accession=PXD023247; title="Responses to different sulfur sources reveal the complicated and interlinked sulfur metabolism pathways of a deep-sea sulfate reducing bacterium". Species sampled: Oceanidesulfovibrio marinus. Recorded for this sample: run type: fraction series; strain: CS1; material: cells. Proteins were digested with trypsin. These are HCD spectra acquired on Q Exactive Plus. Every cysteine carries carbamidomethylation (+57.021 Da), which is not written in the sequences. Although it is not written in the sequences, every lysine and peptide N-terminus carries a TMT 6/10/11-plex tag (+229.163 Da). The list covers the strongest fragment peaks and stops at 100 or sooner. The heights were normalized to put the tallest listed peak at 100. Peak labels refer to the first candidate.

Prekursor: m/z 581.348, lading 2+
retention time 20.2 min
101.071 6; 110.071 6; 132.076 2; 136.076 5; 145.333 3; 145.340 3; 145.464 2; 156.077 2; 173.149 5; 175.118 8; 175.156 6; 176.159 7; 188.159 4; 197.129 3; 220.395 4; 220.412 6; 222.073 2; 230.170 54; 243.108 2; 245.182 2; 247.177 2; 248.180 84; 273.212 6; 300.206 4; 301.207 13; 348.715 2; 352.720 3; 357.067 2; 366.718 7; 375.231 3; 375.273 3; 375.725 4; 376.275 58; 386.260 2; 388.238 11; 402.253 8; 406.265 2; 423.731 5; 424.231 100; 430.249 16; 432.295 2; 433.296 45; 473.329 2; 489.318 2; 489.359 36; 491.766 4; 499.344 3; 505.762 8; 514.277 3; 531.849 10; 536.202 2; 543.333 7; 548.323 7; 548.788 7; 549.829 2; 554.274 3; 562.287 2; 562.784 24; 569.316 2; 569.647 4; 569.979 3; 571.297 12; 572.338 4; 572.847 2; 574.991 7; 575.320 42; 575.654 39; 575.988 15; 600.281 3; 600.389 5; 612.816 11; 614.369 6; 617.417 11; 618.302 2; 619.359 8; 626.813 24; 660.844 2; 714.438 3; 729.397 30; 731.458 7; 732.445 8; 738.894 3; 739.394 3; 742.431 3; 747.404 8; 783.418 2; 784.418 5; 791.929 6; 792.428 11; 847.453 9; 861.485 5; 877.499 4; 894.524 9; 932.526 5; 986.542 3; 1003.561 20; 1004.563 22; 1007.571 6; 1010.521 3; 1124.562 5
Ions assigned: 376.275 = y1 +K; 433.296 = y2 +G; 548.323 = y3 +D; 619.359 = y4 +A; 732.445 = y5 +L; 861.485 = y6 +E; 301.207 = b1 +A; 430.249 = b2 +E; 543.333 = b3 +L; 614.369 = b4 +A; 729.397 = b5 +D; 714.438 = y5-H2O; 273.212 = a1; 402.253 = a2; 572.338 = prec-H2O^2+; 230.170 = tag ion
Putative IDs:
- AELADGK, probability 99%
Elemental formula: C45[13C]8H90N10[15N]2O16
Calculated monoisotopic mass: 1160.6807 Da
Share of listed intensity explained: 27%
Bond coverage: 6 of 6
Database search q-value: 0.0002
Protein: DUF2333 domain-containing protein (DQK91_03720, A0A6P1ZJL6)
Position in protein: 272-278
Protein's organism: Oceanidesulfovibrio marinus
Neutral mass: 1160.681 Da